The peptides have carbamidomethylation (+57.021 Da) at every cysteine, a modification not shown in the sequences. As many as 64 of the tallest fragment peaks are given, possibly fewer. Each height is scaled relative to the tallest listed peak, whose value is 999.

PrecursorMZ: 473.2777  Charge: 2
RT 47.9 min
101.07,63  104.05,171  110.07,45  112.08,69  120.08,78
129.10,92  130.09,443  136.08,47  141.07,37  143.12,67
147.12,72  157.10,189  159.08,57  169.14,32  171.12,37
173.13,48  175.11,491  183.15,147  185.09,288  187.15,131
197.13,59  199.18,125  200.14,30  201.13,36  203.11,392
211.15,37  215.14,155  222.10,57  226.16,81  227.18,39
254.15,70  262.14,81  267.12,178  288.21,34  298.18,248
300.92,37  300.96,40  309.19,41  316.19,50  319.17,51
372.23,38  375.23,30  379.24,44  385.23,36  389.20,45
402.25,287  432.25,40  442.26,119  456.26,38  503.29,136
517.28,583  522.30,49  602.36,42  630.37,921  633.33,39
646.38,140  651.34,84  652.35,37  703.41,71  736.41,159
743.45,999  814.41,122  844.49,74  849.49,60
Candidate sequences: {"TTLLDNLR": 0.99}
Mods: none | Error: +12.4 ppm | Matched intensity: 57% | Backbone bonds with an ion: 6 of 7 | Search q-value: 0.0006 | Protein match: Translation initiation factor IF-2 (infB, A0A1D2K5S3) | Location: 291-298 | Protein's organism: Brochothrix thermosphacta
Explained peaks: y2 = 288.21; y3 = 402.25; y4 = 517.28; y5 = 630.37; y6 = 743.45; y6^2 = 372.23; y7 = 844.49; b2 = 203.11; b3 = 316.19; b2-H2O = 185.09; b3-H2O = 298.18; a2 = 175.11; internal TL-CO = 187.15; internal TL-H2O = 197.13; internal LL-CO = 199.18; internal TL = 215.14; internal LL = 227.18

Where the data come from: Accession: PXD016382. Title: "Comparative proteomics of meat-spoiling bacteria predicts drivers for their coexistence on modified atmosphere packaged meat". Sample details: material: bacterial cells; medium: meat simulation medium; time: exponential growth phase. The proteins had been digested by trypsin. Fragmentation by HCD; spectra measured on Q Exactive HF-X.